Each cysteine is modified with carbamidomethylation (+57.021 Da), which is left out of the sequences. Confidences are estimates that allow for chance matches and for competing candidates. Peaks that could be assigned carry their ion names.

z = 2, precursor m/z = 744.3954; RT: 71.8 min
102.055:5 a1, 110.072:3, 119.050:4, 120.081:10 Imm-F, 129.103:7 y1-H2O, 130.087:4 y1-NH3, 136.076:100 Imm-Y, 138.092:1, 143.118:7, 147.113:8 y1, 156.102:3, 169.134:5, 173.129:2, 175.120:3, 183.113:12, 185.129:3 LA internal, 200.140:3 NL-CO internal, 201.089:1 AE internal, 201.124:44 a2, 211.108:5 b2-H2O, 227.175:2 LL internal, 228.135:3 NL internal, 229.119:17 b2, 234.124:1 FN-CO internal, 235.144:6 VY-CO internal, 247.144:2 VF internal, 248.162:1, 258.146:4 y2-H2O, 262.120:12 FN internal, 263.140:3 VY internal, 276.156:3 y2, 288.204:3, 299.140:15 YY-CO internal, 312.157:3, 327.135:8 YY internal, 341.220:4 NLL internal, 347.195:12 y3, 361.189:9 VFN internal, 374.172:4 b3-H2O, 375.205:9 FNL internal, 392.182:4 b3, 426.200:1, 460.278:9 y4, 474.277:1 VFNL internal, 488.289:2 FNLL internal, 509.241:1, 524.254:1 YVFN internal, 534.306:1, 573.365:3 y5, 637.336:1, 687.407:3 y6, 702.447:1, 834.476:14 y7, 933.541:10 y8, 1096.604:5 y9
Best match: EVYYVFNLLAEK (75%); EVYYVFNILAEK (25%)

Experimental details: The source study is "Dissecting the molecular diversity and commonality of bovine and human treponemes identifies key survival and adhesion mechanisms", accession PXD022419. The sample: material: cell pellet. Proteins were proteolysed with trypsin. The measurements were made on Q Exactive.